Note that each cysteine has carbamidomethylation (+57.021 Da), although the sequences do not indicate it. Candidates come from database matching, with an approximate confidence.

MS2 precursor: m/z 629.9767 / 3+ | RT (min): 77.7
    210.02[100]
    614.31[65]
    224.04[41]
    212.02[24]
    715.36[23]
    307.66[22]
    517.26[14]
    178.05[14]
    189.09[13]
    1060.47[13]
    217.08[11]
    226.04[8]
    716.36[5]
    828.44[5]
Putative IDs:
* SEQDLKETEITPPSGEK	90%
Bonds covered: 5 of 16; Taxon: Pseudomonas putida; Order not shown by the fragments: S1-E2, Q3-E9, P13-K17
Explained peaks:
    210.02[100] "none"
    614.31[65] "y6"
    224.04[41] "none"
    212.02[24] "none"
    715.36[23] "y7"
    307.66[22] "y6++"
    517.26[14] "y5"
    178.05[14] "none"
    189.09[13] "a2"
    1060.47[13] "b9"
    217.08[11] "b2"
    226.04[8] "none"
    716.36[5] "none"
    828.44[5] "y8"

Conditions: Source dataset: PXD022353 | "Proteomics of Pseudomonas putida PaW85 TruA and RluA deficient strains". Species sampled: Pseudomonas putida KT2440. The study asks how loss of the tRNA pseudouridine synthases TruA or RluA changes the proteome of Pseudomonas putida, in relation to an elevated mutation frequency. Wild-type, truA deletion and rluA deletion strains were grown in three independent cultures each to mid-log phase and compared by label-free whole-cell proteomics. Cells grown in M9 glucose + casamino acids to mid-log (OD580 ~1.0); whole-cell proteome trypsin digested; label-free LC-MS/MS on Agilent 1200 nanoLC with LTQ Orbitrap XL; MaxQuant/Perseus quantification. Experimental condition: strain: PaW85 (KT2440 isogenic); material: whole cells; genotype: truA deletion; medium: M9 glucose + casamino acids; time: mid-log phase. The peptides come from proteins digested with trypsin. Acquired on LTQ Orbitrap XL.